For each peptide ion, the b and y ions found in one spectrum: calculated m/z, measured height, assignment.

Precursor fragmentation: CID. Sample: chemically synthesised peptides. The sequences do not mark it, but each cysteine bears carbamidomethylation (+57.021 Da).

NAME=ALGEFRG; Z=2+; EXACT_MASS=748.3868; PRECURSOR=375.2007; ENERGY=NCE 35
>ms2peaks
(185.128,30) (b(2)+) / (242.150,2) (b(3)+) / (337.685,2) (b(6)++) / (339.682,5) (y(6)++) / (379.209,1) (y(3)+) / (508.251,3) (y(4)+) / (565.273,100) (y(5)+)
//

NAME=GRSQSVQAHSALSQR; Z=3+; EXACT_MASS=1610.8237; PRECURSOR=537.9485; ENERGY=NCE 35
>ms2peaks
(175.119,4) (y(1)+) / (214.130,2) (b(2)+) / (303.178,2) (y(2)+) / (308.164,2) (b(6)++) / (372.193,4) (b(7)++) / (390.210,30) (y(3)+) / (399.714,35) (y(7)++) / (407.712,4) (b(8)++) /
(429.220,4) (b(4)+) / (435.233,9) (y(8)++) / (476.241,46) (b(9)++) / (499.262,12) (y(9)++) / (503.294,28) (y(4)+) / (516.253,32) (b(5)+) / (519.757,68) (b(10)++) / (555.276,16) (b(11)++) /
(574.331,47) (y(5)+) / (592.313,7) (y(11)++) / (611.818,12) (b(12)++) / (615.321,19) (b(6)+) / (655.334,5) (b(13)++) / (656.342,4) (y(12)++) / (661.363,100) (y(6)+) / (699.858,9) (y(13)++) /
(719.363,9) (b(14)++) / (743.379,25) (b(7)+) / (798.422,25) (y(7)+) / (814.417,53) (b(8)+) / (869.459,11) (y(8)+) / (997.517,4) (y(9)+)
//

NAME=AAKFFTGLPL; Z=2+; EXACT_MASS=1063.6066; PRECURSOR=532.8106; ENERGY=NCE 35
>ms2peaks
(229.155,61) (y(2)+) / (271.176,2) (b(3)+) / (342.239,2) (y(3)+) / (399.260,3) (y(4)+) / (418.245,2) (b(4)+) / (461.773,2) (y(8)++) / (467.263,7) (b(9)++) / (497.292,2) (y(9)++) /
(500.308,8) (y(5)+) / (565.313,8) (b(5)+) / (647.376,2) (y(6)+) / (666.361,9) (b(6)+) / (723.382,2) (b(7)+) / (794.445,6) (y(7)+) / (836.466,100) (b(8)+) / (922.540,3) (y(8)+)
//

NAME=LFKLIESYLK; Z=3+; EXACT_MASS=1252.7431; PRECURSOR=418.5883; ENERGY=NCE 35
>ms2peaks
(147.113,5) (y(1)+) / (260.197,3) (y(2)+) / (261.160,10) (b(2)+) / (308.215,6) (b(5)++) / (320.171,3) (y(5)++) / (372.736,22) (b(6)++) / (376.713,2) (y(6)++) / (389.255,2) (b(3)+) /
(497.303,62) (y(8)++) / (502.339,4) (b(4)+) / (510.292,21) (y(4)+) / (570.837,100) (y(9)++) / (615.423,4) (b(5)+) / (639.335,13) (y(5)+) / (752.419,2) (y(6)+) / (865.503,3) (y(7)+) /
(994.561,2) (b(8)+)
//

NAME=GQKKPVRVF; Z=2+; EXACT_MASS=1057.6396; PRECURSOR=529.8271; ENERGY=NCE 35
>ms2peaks
(186.087,5) (b(2)+) / (314.182,5) (b(3)+) / (373.240,2) (y(6)++) / (397.753,6) (b(7)++) / (421.256,3) (y(3)+) / (437.287,15) (y(7)++) / (442.277,8) (b(4)+) / (447.288,14) (b(8)++) /
(501.316,1) (y(8)++) / (520.324,43) (y(4)+) / (617.377,100) (y(5)+) / (745.472,36) (y(6)+) / (873.567,7) (y(7)+)
//

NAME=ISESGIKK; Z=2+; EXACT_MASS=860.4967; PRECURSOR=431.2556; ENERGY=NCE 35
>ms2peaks
(147.113,15) (y(1)+) / (201.123,29) (b(2)+) / (266.676,2) (y(5)++) / (275.208,10) (y(2)+) / (330.166,6) (b(3)+) / (331.198,8) (y(6)++) / (358.203,4) (b(7)++) / (374.714,76) (y(7)++) /
(388.292,31) (y(3)+) / (417.198,55) (b(4)+) / (445.313,18) (y(4)+) / (474.219,5) (b(5)+) / (532.345,63) (y(5)+) / (587.304,12) (b(6)+) / (661.388,100) (y(6)+) / (715.398,12) (b(7)+) /
(748.420,99) (y(7)+)
//

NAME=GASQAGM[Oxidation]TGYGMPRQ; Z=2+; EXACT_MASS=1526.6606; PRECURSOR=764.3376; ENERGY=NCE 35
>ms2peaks
(303.178,2) (y(2)+) / (344.156,3) (b(4)+) / (400.230,100) (y(3)+) / (404.692,1) (y(7)++) / (415.194,6) (b(5)+) / (455.216,2) (y(8)++) / (472.215,2) (b(6)+) / (528.734,2) (y(9)++) /
(531.271,15) (y(4)+) / (557.244,1) (y(10)++) / (588.292,44) (y(5)+) / (592.763,4) (y(11)++) / (619.250,6) (b(7)+) / (656.792,13) (y(12)++) / (691.303,36) (b(14)++) / (700.308,26) (y(13)++) /
(720.298,11) (b(8)+) / (735.827,15) (y(14)++) / (751.356,10) (y(6)+) / (777.320,4) (b(9)+) / (808.377,24) (y(7)+) / (909.425,24) (y(8)+) / (940.383,16) (b(10)+) / (997.404,7) (b(11)+) /
(1056.460,5) (y(9)+) / (1113.482,33) (y(10)+) / (1128.445,59) (b(12)+) / (1184.519,20) (y(11)+) / (1225.498,1) (b(13)+) / (1312.577,2) (y(12)+) / (1381.599,4) (b(14)+) / (1399.609,1) (y(13)+)
//

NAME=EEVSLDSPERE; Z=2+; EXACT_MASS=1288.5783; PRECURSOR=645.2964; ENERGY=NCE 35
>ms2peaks
(259.092,10) (b(2)+) / (304.162,3) (y(2)+) / (358.161,15) (b(3)+) / (423.204,1) (y(7)++) / (433.204,3) (y(3)+) / (445.193,3) (b(4)+) / (466.720,4) (y(8)++) / (516.254,15) (y(9)++) /
(530.257,59) (y(4)+) / (558.277,8) (b(5)+) / (571.770,100) (b(10)++) / (580.775,46) (y(10)++) / (617.289,45) (y(5)+) / (673.304,7) (b(6)+) / (732.316,51) (y(6)+) / (760.336,7) (b(7)+) /
(845.400,13) (y(7)+) / (932.432,31) (y(8)+) / (986.431,15) (b(9)+) / (1031.500,14) (y(9)+) / (1142.532,8) (b(10)+)
//

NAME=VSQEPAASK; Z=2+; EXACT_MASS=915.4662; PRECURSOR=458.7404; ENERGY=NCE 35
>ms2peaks
(147.113,11) (y(1)+) / (187.108,18) (b(2)+) / (234.145,9) (y(2)+) / (237.140,7) (y(5)++) / (305.182,7) (y(3)+) / (315.166,7) (b(3)+) / (365.690,78) (y(7)++) / (376.219,7) (y(4)+) /
(409.206,49) (y(8)++) / (444.209,100) (b(4)+) / (473.272,42) (y(5)+) / (541.262,24) (b(5)+) / (602.314,47) (y(6)+) / (612.299,7) (b(6)+) / (683.336,4) (b(7)+) / (730.373,42) (y(7)+) /
(770.368,11) (b(8)+) / (817.405,24) (y(8)+)
//

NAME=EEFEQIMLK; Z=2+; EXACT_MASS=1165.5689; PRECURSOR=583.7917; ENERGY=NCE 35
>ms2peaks
(259.092,11) (b(2)+) / (260.197,36) (y(2)+) / (316.694,2) (y(5)++) / (381.215,3) (y(6)++) / (391.237,100) (y(3)+) / (406.161,4) (b(3)+) / (454.749,67) (y(7)++) / (504.321,73) (y(4)+) /
(519.270,5) (y(8)++) / (535.203,6) (b(4)+) / (632.380,86) (y(5)+) / (663.262,3) (b(5)+) / (761.423,45) (y(6)+) / (776.346,5) (b(6)+) / (907.387,7) (b(7)+) / (908.491,38) (y(7)+) /
(1020.471,14) (b(8)+)
//

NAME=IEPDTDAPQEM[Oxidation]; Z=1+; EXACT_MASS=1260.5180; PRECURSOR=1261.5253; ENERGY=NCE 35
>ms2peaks
(520.207,52) (y(4)+) / (591.244,15) (y(5)+) / (706.271,1) (y(6)+) / (742.325,3) (b(7)+) / (807.319,3) (y(7)+) / (967.437,5) (b(9)+) / (1019.399,100) (y(9)+) / (1096.479,24) (b(10)+) /
(1148.441,1) (y(10)+)
//

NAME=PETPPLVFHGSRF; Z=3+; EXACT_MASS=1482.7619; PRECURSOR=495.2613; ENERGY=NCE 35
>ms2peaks
(227.103,16) (b(2)+) / (302.154,9) (y(5)++) / (328.150,10) (b(3)+) / (375.688,8) (y(6)++) / (409.219,4) (y(3)+) / (425.203,5) (b(4)+) / (466.241,20) (y(4)+) / (481.764,1) (y(8)++) /
(509.771,3) (b(9)++) / (522.256,1) (b(5)+) / (530.290,13) (y(9)++) / (538.282,1) (b(10)++) / (578.817,57) (y(10)++) / (603.300,14) (y(5)+) / (629.341,100) (y(11)++) / (635.340,6) (b(6)+) /
(659.849,2) (b(12)++) / (693.862,11) (y(12)++) / (734.408,6) (b(7)+) / (750.368,8) (y(6)+) / (849.437,3) (y(7)+) / (881.477,2) (b(8)+) / (1059.573,4) (y(9)+)
//

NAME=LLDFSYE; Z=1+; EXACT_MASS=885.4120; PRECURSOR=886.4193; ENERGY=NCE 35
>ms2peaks
(311.124,9) (y(2)+) / (342.202,19) (b(3)+) / (398.156,8) (y(3)+) / (489.271,19) (b(4)+) / (545.224,16) (y(4)+) / (576.303,52) (b(5)+) / (660.251,17) (y(5)+) / (739.366,100) (b(6)+) /
(773.335,3) (y(6)+)
//